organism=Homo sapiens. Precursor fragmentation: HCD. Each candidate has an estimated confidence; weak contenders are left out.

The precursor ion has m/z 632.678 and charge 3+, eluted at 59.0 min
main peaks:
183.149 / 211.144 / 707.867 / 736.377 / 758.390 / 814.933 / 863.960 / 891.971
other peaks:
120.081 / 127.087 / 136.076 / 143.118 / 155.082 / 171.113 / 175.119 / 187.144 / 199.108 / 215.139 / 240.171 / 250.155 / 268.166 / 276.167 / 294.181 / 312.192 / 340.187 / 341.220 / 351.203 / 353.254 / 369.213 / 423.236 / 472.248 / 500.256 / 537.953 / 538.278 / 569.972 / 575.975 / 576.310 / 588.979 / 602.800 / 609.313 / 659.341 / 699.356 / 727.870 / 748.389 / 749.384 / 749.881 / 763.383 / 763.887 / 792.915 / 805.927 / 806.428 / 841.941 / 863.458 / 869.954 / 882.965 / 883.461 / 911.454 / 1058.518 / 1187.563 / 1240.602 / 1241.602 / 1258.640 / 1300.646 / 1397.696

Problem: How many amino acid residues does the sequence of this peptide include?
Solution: Peptide length = 16 residues.

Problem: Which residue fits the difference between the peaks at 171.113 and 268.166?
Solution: The gap amounts to 97.053; the matching residue is proline (P) at residue mass 97.053.

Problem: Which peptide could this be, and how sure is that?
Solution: {"IGPITPLEFYREHVKP": 0.90}

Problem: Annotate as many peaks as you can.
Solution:
538.278 y8²⁺
602.800 y9²⁺
659.341 y10²⁺
707.867 y11²⁺
758.390 y12²⁺
814.933 y13²⁺
863.458 y14²⁺
575.975 y14³⁺
891.971 y15²⁺
171.113 b2
268.166 b3
911.454 y7-NH3
1058.518 y8-NH3
1187.563 y9-NH3
1300.646 y10-NH3
1397.696 y11-NH3
699.356 y11-NH3²⁺
749.384 y12-H2O²⁺
749.881 y12-NH3²⁺
805.927 y13-H2O²⁺
806.428 y13-NH3²⁺
882.965 y15-H2O²⁺
883.461 y15-NH3²⁺
250.155 b3-H2O
143.118 a2
240.171 a3
120.081 imm(F)
136.076 imm(Y)
576.310 y14³⁺ iso1
863.960 y14²⁺ iso1